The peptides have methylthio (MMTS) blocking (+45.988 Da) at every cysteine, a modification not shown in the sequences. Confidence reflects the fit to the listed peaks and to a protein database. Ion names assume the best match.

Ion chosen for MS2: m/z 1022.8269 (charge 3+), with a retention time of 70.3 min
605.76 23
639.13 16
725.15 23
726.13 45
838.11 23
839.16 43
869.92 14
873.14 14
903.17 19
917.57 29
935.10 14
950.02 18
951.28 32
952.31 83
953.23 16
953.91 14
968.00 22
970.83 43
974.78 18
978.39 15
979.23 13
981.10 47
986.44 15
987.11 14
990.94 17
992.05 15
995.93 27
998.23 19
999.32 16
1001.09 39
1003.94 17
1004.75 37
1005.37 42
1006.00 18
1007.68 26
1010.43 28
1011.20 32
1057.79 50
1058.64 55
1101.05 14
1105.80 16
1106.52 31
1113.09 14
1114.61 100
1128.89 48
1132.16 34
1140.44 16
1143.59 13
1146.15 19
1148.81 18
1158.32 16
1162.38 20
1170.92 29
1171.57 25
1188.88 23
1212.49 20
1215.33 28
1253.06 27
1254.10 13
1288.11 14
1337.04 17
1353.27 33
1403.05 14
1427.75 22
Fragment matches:
- y(5), 639.13
- y(6), 726.13
- y(7), 839.16
- y(8), 952.31
- y(17)²⁺, 968.00
- y(20)²⁺, 1132.16
- y(21)²⁺, 1188.88
- y(22)²⁺, 1253.06
- y(25)²⁺, 1427.75
- b(17)²⁺, 951.28
- b(19)²⁺, 1057.79
- b(20)²⁺, 1114.61
- b(21)²⁺, 1170.92
- b(23)²⁺, 1288.11
- b(25)²⁺, 1403.05
- y(8) 13C, 953.23
Proposed peptides: {"VLYDAEISQIHQ[+0.9840]SVTDTNVILSM[+15.9949]DN[+0.9840]SR": "very weak", "VLYDAEISQIHQSVTDTN[+0.9840]VILSM[+15.9949]DN[+0.9840]SR": "very weak", "VLYDAEISQ[+0.9840]IHQSVTDTNVILSM[+15.9949]DN[+0.9840]SR": "very weak"}
Protein match: Keratin, type II cytoskeletal 2 epidermal (KRT2, P35908) | Location: 315-341 | Protein's organism: Homo sapiens

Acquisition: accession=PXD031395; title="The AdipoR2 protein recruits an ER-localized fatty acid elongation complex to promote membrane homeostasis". Species listed for the study: Caenorhabditis elegans and Homo sapiens. Proteins were digested with trypsin. Tandem mass spectra were obtained by CID. Fragment masses are of low resolution, good to about 0.5 m/z.